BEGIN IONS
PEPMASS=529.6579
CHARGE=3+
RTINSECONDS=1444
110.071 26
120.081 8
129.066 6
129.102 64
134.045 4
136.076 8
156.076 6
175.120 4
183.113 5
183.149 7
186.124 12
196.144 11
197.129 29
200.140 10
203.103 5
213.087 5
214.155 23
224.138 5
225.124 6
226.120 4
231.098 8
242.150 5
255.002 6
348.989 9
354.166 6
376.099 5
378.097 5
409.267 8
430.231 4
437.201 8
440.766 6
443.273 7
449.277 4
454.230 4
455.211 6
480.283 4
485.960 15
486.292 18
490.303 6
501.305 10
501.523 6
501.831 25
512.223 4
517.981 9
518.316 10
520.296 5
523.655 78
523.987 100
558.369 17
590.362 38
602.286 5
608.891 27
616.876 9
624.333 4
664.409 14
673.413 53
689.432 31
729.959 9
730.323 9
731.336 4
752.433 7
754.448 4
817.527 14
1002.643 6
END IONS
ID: QIETIGKKVSSKRI 0.99
Elemental formula: C69H127N21O21
Calculated mass: 1585.9515 Da
Mass error: +0.2 ppm
Intensity explained: 59%
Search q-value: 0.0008
Precursor neutral mass: 1585.952 Da
Fragment assignments: 523.99 is precursor-NH3+++ | 523.66 is precursor-H2O+++ | 673.41 is y12++ | 590.36 is y5+ | 689.43 is y6+ | 608.89 is y11++ | 214.16 is a2+ | 558.37 is y10++ | 817.53 is y7+ | 664.41 is y12-H2O++ | 186.12 is internal GK | 200.14 is y3-NH3++ | 729.96 is y13++ | 231.10 is internal ET | 409.27 is y7++ | 752.43 is b7-H2O+ | 455.21 is b4-NH3+ | 225.12 is b2-NH3+ | 490.30 is b9-H2O++ | 354.17 is b3-NH3+ | 440.77 is b8-H2O++ | 1002.64 is y9+ | 242.15 is b2+ | 203.10 is internal ET-CO | 224.14 is b2-H2O+ | 213.09 is internal ET-H2O | 624.33 is b6-H2O+ | 454.23 is b4-H2O+ | 449.28 is y12+++

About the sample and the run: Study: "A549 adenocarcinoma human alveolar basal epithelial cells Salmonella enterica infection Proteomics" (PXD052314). Organisms in this study: Escherichia coli and Homo sapiens. The sample: strain: A549; material: cells. A protease was not used on the sample before the peptides were measured. Precursors were fragmented using HCD; instrument: Orbitrap Exploris 480.